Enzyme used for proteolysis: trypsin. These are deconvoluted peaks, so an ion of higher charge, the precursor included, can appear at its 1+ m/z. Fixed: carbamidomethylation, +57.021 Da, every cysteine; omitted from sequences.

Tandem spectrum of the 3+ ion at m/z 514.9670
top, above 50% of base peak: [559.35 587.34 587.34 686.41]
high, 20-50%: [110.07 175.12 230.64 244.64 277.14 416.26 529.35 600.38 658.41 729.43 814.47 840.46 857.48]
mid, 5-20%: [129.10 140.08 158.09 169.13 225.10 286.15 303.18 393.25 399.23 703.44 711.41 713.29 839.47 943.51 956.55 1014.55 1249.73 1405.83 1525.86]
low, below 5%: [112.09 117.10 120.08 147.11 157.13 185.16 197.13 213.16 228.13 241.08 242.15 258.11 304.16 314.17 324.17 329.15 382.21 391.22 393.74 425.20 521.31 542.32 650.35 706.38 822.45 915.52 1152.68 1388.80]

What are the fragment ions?
175.12 [y1], 303.18 [y2], 416.26 [y3], 529.35 [y4], 600.38 [y5], 729.43 [y6], 857.48 [y7], 956.55 [y8], 1152.68 [y10], 1249.73 [y11], 1405.83 [y12], 391.22 [b3], 244.64 [b4 2+], 587.34 [b5], 686.41 [b6], 814.47 [b7], 943.51 [b8], 1014.55 [b9], 158.09 [y1-NH3], 286.15 [y2-NH3], 399.23 [y3-NH3], 711.41 [y6-H2O], 839.47 [y7-H2O], 840.46 [y7-NH3], 1388.80 [y12-NH3], 277.14 [b2-NH3], 559.35 [a5], 658.41 [a6], 915.52 [a8], 169.13 [int PV-CO], 197.13 [int PV], 228.13 [int VQ], 242.15 [int LQ], 258.11 [int QE], 314.17 [int EAL], 329.15 [int QEA], 393.25 [int PPVV], 521.31 [int PPVVQ], 650.35 [int PPVVQE], 110.07 [H immonium], 112.09 [R-NH3 immonium]

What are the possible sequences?
HRPPVVQEALLQR
Conf.: confident
Not ruled out: none found

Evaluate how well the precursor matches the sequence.
Theoretical m/z 514.9670; mass error +0.1 ppm.

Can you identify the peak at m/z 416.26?
m/z 416.26 is y3: the last 3 residues (LQR), charge 1+.

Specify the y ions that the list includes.
y1, y2, y3, y4, y5, y6, y7, y8, y10, y11 and y12.

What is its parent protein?
Coatomer subunit beta (LOC118263235, A0A9R0CVX8, Spodoptera frugiperda), residues 606 to 618; the same sequence is also encoded elsewhere (other genes: 1).